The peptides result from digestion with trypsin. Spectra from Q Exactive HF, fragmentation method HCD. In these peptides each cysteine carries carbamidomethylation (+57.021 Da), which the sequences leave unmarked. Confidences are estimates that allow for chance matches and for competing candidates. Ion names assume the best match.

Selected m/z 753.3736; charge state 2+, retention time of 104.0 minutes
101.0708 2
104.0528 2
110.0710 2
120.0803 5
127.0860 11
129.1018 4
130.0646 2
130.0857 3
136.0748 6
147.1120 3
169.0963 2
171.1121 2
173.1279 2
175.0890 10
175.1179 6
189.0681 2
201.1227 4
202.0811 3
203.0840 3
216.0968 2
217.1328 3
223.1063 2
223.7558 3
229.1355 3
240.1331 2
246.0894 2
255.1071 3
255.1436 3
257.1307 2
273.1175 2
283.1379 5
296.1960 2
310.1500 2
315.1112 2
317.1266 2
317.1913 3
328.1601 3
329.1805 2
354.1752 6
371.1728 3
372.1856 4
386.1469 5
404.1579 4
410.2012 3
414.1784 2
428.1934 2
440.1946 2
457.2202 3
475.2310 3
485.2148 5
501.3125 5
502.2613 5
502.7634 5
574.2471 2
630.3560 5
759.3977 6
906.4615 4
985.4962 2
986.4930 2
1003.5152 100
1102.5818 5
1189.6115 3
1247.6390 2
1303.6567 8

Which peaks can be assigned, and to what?
y1 = 175.1179, y3 = 317.1913, y5 = 501.3125, y6 = 630.3560, y7 = 759.3977, y8 = 906.4615, y9 = 1003.5152, y9 2+ = 502.2613, y10 = 1102.5818, y11 = 1189.6115, y13 = 1303.6567, b2 = 203.0840, b4 = 317.1266, b5 = 404.1579, y9-H2O = 985.4962, y9-NH3 = 986.4930, b5-H2O = 386.1469, b6-H2O = 485.2148, a2 = 175.0890, int(MG) = 189.0681, int(GGS) = 202.0811, int(MGG) = 246.0894, int(PFEEA) = 574.2471, immonium M = 104.0528, immonium F = 120.0803, y9 2+ isotope = 502.7634

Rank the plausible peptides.
AMGGSVPFEEALAAR (0.99)

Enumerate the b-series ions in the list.
b2, b4 and b5.

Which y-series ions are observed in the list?
y1, y3, y5, y6, y7, y8, y9, y10, y11 and y13.

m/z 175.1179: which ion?
m/z 175.1179 = y1; the last residue (R), charge 1+.

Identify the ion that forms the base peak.
The peak at m/z 1003.5152 is y9: the last 9 residues (PFEEALAAR), charge 1+.